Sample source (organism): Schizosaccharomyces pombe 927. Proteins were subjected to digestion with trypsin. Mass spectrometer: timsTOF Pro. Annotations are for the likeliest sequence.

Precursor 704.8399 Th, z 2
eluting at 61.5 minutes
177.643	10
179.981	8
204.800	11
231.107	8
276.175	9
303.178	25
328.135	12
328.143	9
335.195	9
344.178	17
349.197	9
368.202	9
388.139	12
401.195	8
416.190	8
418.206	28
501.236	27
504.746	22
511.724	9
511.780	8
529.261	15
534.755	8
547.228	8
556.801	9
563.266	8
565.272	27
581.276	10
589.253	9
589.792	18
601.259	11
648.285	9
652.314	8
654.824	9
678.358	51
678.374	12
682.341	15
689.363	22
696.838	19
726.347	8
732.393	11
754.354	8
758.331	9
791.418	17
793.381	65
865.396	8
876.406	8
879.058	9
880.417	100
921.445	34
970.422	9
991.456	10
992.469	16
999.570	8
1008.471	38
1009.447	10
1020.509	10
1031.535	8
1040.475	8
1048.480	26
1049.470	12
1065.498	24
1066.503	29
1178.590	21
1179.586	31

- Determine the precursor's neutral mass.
  Take the m/z, subtract 1.00728, multiply what remains by 2, and you get 1407.665 Da.

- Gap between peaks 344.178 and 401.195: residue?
  Observed difference: 57.017. Matching residue: glycine (G). Residue mass: 57.021.

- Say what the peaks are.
  y2 303.178
b3 344.178
b4 401.195
y3 418.206
y8++ 504.746
b5 529.261
y4 565.272
y10-NH3++ 581.276
y10++ 589.792
y5 678.358
y6 793.381
y7 880.417
b9 991.456
y8 1008.471
y9-NH3 1048.480
y9 1065.498
y9 isotope 1066.503
y10 1178.590
y10 isotope 1179.586

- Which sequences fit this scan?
  TELGQSDLFDQR
Conf.: secure
Other candidates: n/a

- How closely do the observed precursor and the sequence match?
  Calculated m/z: 704.8388; error: +1.6 ppm.

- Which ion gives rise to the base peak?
  The peak at m/z 880.417 comes from y7, that is, the last 7 residues (SDLFDQR), charge 1+.

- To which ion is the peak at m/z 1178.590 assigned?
  The peak at m/z 1178.590 belongs to y10, i.e. the last 10 residues (LGQSDLFDQR), charge 1+.

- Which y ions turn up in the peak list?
  y2, y3, y4, y5, y6, y7, y8, y9 and y10.